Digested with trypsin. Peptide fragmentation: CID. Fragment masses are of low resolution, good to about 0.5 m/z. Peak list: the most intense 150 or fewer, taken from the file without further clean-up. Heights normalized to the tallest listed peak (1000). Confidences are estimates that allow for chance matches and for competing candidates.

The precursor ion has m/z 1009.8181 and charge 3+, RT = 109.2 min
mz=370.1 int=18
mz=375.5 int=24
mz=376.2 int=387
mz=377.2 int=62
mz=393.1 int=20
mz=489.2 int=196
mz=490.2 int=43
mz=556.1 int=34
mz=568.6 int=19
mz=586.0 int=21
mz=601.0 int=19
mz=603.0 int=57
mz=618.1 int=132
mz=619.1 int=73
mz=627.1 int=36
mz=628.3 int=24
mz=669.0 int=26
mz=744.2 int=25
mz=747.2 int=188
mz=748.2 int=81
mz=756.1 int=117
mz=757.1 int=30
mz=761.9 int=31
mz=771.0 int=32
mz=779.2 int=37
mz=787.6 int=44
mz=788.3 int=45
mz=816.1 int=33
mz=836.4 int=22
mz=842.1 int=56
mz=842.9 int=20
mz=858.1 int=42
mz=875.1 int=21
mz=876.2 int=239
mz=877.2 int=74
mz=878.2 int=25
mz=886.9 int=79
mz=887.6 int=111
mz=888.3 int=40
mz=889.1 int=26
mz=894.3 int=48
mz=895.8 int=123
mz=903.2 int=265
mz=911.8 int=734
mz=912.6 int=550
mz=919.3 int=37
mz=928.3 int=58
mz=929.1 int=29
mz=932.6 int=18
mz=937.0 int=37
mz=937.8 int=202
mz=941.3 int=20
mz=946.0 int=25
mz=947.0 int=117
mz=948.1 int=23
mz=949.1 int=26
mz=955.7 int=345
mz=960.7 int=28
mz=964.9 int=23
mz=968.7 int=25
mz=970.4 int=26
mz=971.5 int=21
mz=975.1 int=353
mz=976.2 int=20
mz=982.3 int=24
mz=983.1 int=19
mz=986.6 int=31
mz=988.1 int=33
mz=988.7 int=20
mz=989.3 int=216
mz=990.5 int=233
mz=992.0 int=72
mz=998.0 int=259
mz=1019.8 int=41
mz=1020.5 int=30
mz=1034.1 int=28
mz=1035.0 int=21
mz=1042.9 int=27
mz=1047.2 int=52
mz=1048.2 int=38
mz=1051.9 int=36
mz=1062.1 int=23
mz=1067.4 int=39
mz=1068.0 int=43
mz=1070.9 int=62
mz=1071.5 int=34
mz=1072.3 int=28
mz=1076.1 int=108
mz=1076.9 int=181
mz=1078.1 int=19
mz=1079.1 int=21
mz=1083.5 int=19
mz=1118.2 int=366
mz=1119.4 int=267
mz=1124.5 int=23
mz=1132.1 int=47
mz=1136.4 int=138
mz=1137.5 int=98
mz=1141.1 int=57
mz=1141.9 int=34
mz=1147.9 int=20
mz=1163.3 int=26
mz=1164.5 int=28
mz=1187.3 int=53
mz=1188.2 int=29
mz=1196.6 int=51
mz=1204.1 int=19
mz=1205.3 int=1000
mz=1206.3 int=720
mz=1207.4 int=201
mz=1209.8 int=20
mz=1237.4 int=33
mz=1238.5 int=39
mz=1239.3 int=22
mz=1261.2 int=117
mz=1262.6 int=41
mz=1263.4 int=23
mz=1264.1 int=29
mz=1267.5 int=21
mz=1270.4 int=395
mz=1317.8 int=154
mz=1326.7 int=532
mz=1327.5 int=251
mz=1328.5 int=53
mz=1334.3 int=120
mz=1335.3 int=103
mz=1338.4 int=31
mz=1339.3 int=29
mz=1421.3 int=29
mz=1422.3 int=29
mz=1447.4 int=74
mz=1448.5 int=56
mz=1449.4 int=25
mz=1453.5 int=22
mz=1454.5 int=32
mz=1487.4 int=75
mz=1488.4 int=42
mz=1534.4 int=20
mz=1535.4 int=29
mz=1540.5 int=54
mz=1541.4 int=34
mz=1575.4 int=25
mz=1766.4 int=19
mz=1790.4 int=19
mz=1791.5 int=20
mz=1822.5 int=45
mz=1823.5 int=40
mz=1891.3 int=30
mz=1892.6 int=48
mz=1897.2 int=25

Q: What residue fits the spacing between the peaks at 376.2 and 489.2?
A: Observed 113.0, residue mass 113.1, matched to leucine or isoleucine (L/I).

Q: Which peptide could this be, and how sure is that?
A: [TMT6plex]-YYAEMC[Carbamidomethyl]ASPGQSDTTFLEEELK[TMT6plex] [confident, 99%]

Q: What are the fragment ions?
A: y1 +K[TMT6plex] (376.2) | y2 +L (489.2) | y3 +E (618.1) | y4 +E (747.2) | y5 +E (876.2) | y6 +L (989.3) | y7 +F (1136.4) | y8 +T (1237.4) | y9 +T (1338.4) | y10 +D (1453.5) | y11 +S (1540.5) | y14++ +PGQ (911.8) | y15++ +S (955.7) | y17++ +C[Carbamidomethyl]A (1070.9) | y21++ (1317.8) | b1 +[TMT6plex]-Y (393.1) | b2 +Y (556.1) | b3 +A (627.1) | b4 +E (756.1) | b6 +MC[Carbamidomethyl] (1047.2) | b7 +A (1118.2) | b11 (1487.4) | b12++ +S (787.6) | b14 +DT (1790.4) | b14++ (895.8) | b17++ +TFL (1076.9) | b20++ +EEE (1270.4) | b21++ +L (1326.7) | b8-H2O (1187.3) | y14-NH3++ or y14-H2O++ (903.2) | b15-NH3++ or b15-H2O++ (937.8) | b8 or b19++ (1205.3) | y1 M+1 (377.2) | y2 M+1 (490.2) | y4 M+1 (748.2) | b4 M+1 (757.1) | y5 M+1 (877.2) | b6 M+1 (1048.2) | y7 M+1 (1137.5) | b8-H2O M+1 (1188.2) | y9 M+1 (1339.3) | b11 M+1 (1488.4) | y11 M+1 (1541.4) | b14 M+1 (1791.5)